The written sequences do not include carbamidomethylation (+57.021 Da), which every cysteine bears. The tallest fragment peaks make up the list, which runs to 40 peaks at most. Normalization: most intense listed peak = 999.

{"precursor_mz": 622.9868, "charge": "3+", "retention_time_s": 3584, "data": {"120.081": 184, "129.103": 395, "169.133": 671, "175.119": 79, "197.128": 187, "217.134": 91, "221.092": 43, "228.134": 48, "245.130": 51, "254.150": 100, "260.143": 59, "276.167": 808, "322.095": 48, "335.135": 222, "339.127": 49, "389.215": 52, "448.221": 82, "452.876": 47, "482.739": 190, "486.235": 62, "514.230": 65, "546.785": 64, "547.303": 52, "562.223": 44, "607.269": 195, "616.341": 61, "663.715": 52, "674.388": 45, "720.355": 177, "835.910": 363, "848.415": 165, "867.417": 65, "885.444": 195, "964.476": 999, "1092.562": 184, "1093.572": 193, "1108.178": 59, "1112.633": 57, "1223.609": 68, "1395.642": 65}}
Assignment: PVGYNLMKPFLSEDTR (prob. 99%)
Modified residues: none
Elemental formula: C84H131N21O25S
Intensity explained: 80%
Backbone bonds with an ion: 11 of 15
From protein: SEC14-like protein 3 (SEC14L3, Q9UDX4)
Location: 199-214
Measured neutral mass: 1865.939 Da
Order not fixed by the main ion series: Y4-L6, S12-D14
Peak labels: 964.48 [y8] | 276.17 [y2] | 169.13 [a2] | 835.91 [y14 2+] | 335.14 [int GYN] | 885.44 [y15 2+] | 607.27 [y5] | 1093.57 [y9 isotope] | 482.74 [y8 2+] | 197.13 [b2] | 1092.56 [y9] | 120.08 [immonium F] | 720.36 [y6] | 254.15 [b3] | 448.22 [int GYNL] | 175.12 [y1] | 1223.61 [y10] | 514.23 [b5-NH3] | 867.42 [y7] | 546.79 [y9 2+] | 260.14 [int MK] | 245.13 [int LM] | 228.13 [int NL] | 221.09 [int GY]

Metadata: Taxonomy: Homo sapiens. Peptides were fragmented with HCD.